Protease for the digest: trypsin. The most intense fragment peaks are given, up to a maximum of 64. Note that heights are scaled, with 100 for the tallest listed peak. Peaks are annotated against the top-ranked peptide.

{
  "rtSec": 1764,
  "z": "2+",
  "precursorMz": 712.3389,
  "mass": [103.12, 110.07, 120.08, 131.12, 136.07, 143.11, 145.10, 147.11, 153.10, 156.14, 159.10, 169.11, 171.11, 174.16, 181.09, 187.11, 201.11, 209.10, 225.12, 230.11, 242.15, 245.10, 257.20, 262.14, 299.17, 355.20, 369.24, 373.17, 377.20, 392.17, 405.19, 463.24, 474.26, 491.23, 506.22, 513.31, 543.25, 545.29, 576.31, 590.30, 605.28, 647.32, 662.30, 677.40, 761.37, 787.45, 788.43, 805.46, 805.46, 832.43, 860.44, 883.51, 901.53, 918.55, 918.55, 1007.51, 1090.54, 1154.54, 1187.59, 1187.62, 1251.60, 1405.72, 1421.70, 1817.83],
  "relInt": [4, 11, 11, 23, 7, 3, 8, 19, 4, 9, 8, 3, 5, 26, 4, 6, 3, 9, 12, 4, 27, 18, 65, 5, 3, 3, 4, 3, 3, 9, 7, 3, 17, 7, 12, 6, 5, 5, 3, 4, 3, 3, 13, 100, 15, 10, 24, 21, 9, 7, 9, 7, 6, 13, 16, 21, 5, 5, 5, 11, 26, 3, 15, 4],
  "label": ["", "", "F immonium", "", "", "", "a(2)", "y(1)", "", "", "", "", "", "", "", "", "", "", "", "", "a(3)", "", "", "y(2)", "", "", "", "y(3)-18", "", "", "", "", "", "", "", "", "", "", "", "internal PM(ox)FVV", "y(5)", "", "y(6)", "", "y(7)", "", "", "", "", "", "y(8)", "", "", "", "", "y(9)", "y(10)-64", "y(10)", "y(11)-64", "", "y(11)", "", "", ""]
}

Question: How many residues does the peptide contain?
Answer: A total of 13 residues.

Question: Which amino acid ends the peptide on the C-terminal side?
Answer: K (lysine).

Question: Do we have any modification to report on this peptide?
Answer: The answer is yes: oxidation on M4 and deamidation on N10.

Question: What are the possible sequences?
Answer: TAPM(ox)FVVGVN(deam)EDK
P(correct): 0.95